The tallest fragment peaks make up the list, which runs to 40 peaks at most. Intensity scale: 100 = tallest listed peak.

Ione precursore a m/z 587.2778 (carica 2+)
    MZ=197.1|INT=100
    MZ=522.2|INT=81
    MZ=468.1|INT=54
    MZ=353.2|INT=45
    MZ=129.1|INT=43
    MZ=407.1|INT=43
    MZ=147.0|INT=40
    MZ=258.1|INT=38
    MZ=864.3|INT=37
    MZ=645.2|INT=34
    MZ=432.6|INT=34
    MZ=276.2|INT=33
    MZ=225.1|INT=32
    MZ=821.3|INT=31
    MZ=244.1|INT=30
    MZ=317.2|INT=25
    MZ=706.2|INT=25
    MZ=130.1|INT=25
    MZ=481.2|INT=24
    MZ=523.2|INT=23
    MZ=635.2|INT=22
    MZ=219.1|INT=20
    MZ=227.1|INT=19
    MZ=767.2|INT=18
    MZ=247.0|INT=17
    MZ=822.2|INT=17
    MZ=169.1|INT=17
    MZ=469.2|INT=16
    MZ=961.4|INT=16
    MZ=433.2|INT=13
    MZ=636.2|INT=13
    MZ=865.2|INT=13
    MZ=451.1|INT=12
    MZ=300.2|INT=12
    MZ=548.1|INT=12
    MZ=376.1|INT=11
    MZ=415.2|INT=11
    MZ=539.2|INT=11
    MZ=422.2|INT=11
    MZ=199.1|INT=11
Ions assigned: 129.1 = y1-H2O | 147.0 = y1 | 197.1 = a2 | 225.1 = b2 | 276.2 = y2 | 353.2 = b3 | 407.1 = y3 | 451.1 = b4-NH3 | 468.1 = b4 | 469.2 = b4 M+1 | 522.2 = y4 | 523.2 = y4 M+1 | 539.2 = b5 | 635.2 = y5 | 706.2 = y6 | 767.2 = b7 | 821.3 = y7 | 822.2 = y7 M+1
Best hit: [Ammonia-loss]-QIQDAIDMEK, 99%
Mods: ammonia loss on the N-terminus
Elemental formula: C49H80N12O19S
Error: +2.3 ppm
Backbone bonds with an ion: 8 of 9
Protein match: ATP synthase peripheral stalk subunit b, mitochondrial (Atp5pb, Q9CQQ7)
Location: 145-154
Taxon: Mus musculus
Order taken from the database: Q1-I2

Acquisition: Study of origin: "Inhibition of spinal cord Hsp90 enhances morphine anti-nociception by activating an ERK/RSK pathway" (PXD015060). The biological source of the sample is Mus musculus. Sample conditions: material: spinal cord lysate; extract: SDS-PAGE gel slice, in-gel trypsin digest. The instrument was Orbitrap Fusion Lumos. Fragments were measured at unit resolution, so match them within 0.5 m/z.